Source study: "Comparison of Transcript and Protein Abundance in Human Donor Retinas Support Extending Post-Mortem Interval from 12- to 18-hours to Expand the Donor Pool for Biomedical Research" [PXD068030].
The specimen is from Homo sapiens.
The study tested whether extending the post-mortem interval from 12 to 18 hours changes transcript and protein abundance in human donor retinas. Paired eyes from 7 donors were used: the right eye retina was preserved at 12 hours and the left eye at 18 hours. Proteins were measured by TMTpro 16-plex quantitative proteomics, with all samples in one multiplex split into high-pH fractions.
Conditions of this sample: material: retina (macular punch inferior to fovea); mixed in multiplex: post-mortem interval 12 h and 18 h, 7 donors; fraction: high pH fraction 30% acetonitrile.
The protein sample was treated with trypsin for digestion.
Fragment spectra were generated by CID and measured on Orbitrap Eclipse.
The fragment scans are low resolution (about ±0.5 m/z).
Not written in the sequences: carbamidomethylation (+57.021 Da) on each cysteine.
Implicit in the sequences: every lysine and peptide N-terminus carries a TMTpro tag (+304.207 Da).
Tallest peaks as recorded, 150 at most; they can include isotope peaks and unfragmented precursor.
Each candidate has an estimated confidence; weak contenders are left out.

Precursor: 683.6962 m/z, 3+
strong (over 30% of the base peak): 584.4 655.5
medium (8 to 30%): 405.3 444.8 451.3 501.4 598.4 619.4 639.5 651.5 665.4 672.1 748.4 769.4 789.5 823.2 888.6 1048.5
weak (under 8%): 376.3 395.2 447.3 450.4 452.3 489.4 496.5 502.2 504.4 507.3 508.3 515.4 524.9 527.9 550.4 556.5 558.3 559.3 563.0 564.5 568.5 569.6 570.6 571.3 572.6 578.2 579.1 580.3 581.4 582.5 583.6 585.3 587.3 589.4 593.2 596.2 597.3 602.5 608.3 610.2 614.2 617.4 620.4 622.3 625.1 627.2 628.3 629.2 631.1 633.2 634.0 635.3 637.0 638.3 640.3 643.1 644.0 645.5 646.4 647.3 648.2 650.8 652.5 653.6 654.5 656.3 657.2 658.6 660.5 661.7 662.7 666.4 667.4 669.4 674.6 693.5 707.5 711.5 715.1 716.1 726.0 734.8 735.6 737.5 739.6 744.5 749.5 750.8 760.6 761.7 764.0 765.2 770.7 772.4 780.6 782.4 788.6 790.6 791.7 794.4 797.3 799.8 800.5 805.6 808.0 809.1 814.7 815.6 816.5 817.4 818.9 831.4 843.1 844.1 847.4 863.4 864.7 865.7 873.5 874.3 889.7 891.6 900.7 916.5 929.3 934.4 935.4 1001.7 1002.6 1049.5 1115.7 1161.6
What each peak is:
- 376.3: b1
- 405.3: y3
- 444.8: b5^2
- 489.4: b2
- 501.4: b6^2
- 504.4: y4
- 619.4: y5
- 620.4: y5+i
- 651.5: b8^2
- 748.4: y6
- 749.5: y6+i
- 789.5: b4
- 790.6: b4+i
- 823.2: b11^2
- 888.6: b5
- 889.7: b5+i
- 934.4: y7
- 935.4: y7+i
- 1001.7: b6
- 1002.6: b6+i
- 1048.5: y8
- 1049.5: y8+i
- 1115.7: b7
- 1161.6: y9
Matches:
- AIWNVINWEN(+0.98)VTER (fairly high)
Elemental formula: C87[13C]7H142N22[15N]2O27; Monoisotopic mass: 2048.0652 Da; Error: +0.8 ppm; Explained intensity: 24%; Cleavages seen: 10 of 13; Protein: Superoxide dismutase [Mn], mitochondrial (SOD2, P04179); Residues: 203-216